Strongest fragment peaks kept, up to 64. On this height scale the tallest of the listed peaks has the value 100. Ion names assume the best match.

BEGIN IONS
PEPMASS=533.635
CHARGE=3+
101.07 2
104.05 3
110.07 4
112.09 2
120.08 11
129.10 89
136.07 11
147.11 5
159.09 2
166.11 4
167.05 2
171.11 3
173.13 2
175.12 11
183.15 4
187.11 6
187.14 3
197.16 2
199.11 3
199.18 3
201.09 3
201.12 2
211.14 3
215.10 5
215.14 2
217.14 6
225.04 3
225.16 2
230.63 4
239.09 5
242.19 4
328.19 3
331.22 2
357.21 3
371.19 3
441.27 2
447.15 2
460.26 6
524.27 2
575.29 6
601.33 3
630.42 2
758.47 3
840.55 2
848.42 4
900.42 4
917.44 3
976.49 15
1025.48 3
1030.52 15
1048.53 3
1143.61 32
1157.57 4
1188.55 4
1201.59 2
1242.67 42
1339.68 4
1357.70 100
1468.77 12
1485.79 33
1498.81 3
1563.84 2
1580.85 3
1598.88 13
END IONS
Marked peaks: y1 at 175.12 | y2 at 331.22 | y2++ at 166.11 | y3 at 460.26 | y3++ at 230.63 | y4 at 575.29 | y7 at 917.44 | y8 at 1030.52 | y9 at 1143.61 | y10 at 1242.67 | y11 at 1357.70 | y12 at 1485.79 | b2 at 242.19 | b3 at 357.21 | y7-NH3 at 900.42 | y11-H2O at 1339.68 | y12-NH3 at 1468.77 | b2-NH3 at 225.16 | parent at 1598.88 | int DV-CO at 187.11 | int DV at 215.10 | int DVL at 328.19 | int DVLL at 441.27 | Q immonium at 101.07 | R-NH3 immonium at 112.09
ID: LKDVLLQVDDERR
Certainty: 99%
Alternative assignments: nothing close
Elemental formula: C68H119N21O23 | Calculated mass: 1597.8788 Da | Share of listed intensity explained: 58% | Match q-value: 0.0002

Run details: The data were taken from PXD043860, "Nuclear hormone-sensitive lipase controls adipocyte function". This one is from Homo sapiens. Digestion enzyme: trypsin. The instrument in this experiment was Q Exactive. Fragments with a clear isotope pattern were recalculated as singly charged ions.